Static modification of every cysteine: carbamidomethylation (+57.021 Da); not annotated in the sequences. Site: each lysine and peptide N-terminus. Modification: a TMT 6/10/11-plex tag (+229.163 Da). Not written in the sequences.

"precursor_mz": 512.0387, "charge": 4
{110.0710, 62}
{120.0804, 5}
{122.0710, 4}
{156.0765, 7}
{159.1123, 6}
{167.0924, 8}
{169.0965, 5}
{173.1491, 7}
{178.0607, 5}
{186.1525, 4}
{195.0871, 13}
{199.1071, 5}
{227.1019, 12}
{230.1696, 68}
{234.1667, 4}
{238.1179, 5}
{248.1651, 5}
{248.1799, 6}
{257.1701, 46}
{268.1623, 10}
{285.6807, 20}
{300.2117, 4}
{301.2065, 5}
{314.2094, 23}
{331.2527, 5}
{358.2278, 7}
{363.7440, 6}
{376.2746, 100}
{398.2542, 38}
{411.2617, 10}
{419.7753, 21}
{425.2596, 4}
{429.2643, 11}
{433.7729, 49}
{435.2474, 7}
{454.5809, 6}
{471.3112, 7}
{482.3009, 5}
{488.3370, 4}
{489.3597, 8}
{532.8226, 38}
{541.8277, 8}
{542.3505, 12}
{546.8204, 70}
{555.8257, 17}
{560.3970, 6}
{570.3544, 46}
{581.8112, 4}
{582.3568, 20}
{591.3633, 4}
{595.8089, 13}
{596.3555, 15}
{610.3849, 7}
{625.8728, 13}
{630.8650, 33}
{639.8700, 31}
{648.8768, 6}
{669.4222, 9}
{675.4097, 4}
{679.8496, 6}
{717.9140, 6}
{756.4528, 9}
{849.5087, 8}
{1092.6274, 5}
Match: AGLRVS(ph)APEVSVGHK (99%)
Modifications: phosphorylation on S6 | Theoretical neutral mass: 2044.1236 Da | Error: +1.0 ppm | Matched intensity: 68% | Protein: Neuroblast differentiation-associated protein AHNAK (AHNAK, Q09666) | Residues: 327-341 | Taxon: Homo sapiens | Residues the ladder does not order: S6-E9
Assigned peaks:
{110.0710, 62} <imm(H)>
{120.0804, 5} <none>
{122.0710, 4} <none>
{156.0765, 7} <none>
{159.1123, 6} <none>
{167.0924, 8} <internal GH-CO>
{169.0965, 5} <internal AP>
{173.1491, 7} <none>
{178.0607, 5} <none>
{186.1525, 4} <none>
{195.0871, 13} <internal GH>
{199.1071, 5} <internal PE-CO>
{227.1019, 12} <internal PE>
{230.1696, 68} <cleaved tag>
{234.1667, 4} <none>
{238.1179, 5} <none>
{248.1651, 5} <none>
{248.1799, 6} <none>
{257.1701, 46} <y2^2>
{268.1623, 10} <none>
{285.6807, 20} <y3^2>
{300.2117, 4} <none>
{301.2065, 5} <b1>
{314.2094, 23} <b4^2>
{331.2527, 5} <none>
{358.2278, 7} <b2>
{363.7440, 6} <b5^2>
{376.2746, 100} <y1>
{398.2542, 38} <b6-H3PO4^2>
{411.2617, 10} <none>
{419.7753, 21} <none>
{425.2596, 4} <none>
{429.2643, 11} <none>
{433.7729, 49} <b7-H3PO4^2>
{435.2474, 7} <none>
{454.5809, 6} <none>
{471.3112, 7} <b3>
{482.3009, 5} <b8-H3PO4^2>
{488.3370, 4} <none>
{489.3597, 8} <none>
{532.8226, 38} <none>
{541.8277, 8} <none>
{542.3505, 12} <none>
{546.8204, 70} <b9-H3PO4^2>
{555.8257, 17} <none>
{560.3970, 6} <none>
{570.3544, 46} <y3>
{581.8112, 4} <none>
{582.3568, 20} <none>
{591.3633, 4} <none>
{595.8089, 13} <b9^2>
{596.3555, 15} <b10-H3PO4^2>
{610.3849, 7} <b4-NH3>
{625.8728, 13} <none>
{630.8650, 33} <none>
{639.8700, 31} <b11-H3PO4^2>
{648.8768, 6} <none>
{669.4222, 9} <y4>
{675.4097, 4} <none>
{679.8496, 6} <b11-H2O^2>
{717.9140, 6} <b13-H3PO4^2>
{756.4528, 9} <y5>
{849.5087, 8} <none>
{1092.6274, 5} <b9-H3PO4>

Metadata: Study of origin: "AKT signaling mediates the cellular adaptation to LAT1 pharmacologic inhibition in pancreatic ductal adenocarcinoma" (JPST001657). The specimen is from Homo sapiens. Proteins were proteolysed with trypsin. Acquired on Q Exactive.